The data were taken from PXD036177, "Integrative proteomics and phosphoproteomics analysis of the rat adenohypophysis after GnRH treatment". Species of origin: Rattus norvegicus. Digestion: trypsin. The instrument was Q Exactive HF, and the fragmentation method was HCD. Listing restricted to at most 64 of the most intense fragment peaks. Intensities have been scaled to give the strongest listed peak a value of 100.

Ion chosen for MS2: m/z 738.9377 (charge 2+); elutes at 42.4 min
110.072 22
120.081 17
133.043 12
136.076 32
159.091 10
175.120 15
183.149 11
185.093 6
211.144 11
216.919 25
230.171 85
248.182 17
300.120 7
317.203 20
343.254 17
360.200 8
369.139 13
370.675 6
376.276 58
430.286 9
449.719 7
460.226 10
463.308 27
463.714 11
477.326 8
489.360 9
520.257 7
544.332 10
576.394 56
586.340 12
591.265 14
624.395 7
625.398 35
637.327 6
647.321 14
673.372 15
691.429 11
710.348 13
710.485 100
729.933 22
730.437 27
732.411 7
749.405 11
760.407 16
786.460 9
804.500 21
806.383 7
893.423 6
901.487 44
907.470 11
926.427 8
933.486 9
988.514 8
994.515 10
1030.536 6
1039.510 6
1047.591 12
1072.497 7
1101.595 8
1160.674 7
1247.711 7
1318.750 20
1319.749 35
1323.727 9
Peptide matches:
#1 [+229.1629]-SLNELDSLK[+229.1629] (confidence 99%)
Precursor error: +0.5 ppm; Share of listed intensity explained: 38%; Backbone bonds with an ion: 8 of 8; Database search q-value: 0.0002; Source protein: Oxysterol-binding protein (Osbp2, D3ZHG4); Residues: 319-327; Organism: Rattus norvegicus
Peak identities:
| m/z | ion |
|---|---|
| 230.171 | whole tag |
| 376.276 | y(1) |
| 576.394 | y(3) |
| 901.487 | b(6) |
| 730.437 | precursor-H2O^2+ isotope |
| 729.933 | precursor-H2O^2+ |
| 804.500 | y(5) |
| 317.203 | b(1) |
| 673.372 | b(4) |
| 1047.591 | y(7) |
| 544.332 | b(3) |
| 786.460 | b(5) |
| 489.360 | y(2) |
| 430.286 | b(2) |
| 988.514 | b(7) |
| 1101.595 | b(8) |
| 1160.674 | y(8) |